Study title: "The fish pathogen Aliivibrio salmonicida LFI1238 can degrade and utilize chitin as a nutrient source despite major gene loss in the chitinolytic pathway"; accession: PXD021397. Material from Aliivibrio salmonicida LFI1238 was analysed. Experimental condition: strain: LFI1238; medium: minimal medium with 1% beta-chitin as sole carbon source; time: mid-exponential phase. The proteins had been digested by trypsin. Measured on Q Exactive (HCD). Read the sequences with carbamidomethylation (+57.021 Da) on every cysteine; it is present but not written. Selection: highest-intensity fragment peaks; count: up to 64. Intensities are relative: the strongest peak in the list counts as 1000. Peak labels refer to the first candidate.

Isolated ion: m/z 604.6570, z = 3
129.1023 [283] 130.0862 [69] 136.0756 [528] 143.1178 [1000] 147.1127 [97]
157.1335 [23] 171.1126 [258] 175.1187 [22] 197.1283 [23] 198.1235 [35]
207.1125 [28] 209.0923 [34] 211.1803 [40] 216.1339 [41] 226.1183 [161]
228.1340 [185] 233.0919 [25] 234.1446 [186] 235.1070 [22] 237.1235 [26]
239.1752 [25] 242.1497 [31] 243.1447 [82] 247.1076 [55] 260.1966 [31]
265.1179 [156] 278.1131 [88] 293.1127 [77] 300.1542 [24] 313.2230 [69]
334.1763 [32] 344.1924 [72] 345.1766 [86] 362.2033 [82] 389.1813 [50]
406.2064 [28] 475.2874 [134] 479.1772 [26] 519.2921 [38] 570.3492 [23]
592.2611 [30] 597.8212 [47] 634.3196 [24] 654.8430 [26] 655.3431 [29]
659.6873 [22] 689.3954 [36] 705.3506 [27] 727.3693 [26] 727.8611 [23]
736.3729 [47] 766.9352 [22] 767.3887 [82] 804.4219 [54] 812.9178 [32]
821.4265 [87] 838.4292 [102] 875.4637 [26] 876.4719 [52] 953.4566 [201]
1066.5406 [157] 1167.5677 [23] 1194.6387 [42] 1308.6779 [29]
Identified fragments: y1 at 147.1127, y2 at 234.1446, y3 at 362.2033, y4 at 475.2874, y6 at 767.3887, y7 at 838.4292, y8 at 953.4566, y9 at 1066.5406, y10 at 1194.6387, y10(2+) at 597.8212, y11 at 1308.6779, y11(2+) at 654.8430, y12(2+) at 736.3729, y14(2+) at 821.4265, b2 at 171.1126, b3 at 228.1340, y1-H2O at 129.1023, y1-NH3 at 130.0862, y2-H2O at 216.1339, y3-H2O at 344.1924, y3-NH3 at 345.1766, y12-H2O(2+) at 727.3693, y12-NH3(2+) at 727.8611, y14-NH3(2+) at 812.9178, a2 at 143.1178, int. AY-CO at 207.1125, int. AY at 235.1070, int. LQ at 242.1497, int. NK at 243.1447, int. YE-CO at 265.1179, int. YN at 278.1131, int. YE at 293.1127, int. LDA at 300.1542, int. GLY at 334.1763, int. YNK at 406.2064, int. DAYE at 479.1772, int. LYNK at 519.2921, Imm-Y at 136.0756, y11(2+) M+1 at 655.3431
Putative peptide: GIGLYNKLDAYELQSK 0.99
PTMs: none
Formula: C82H130N20O26
Calculated mass: 1810.9465 Da
Matched intensity: 83%
Bond coverage: 13 of 15
Organism: Aliivibrio salmonicida
Measured neutral mass: 1810.949 Da
Stretches of unproven order: G1-I2, Y11-E12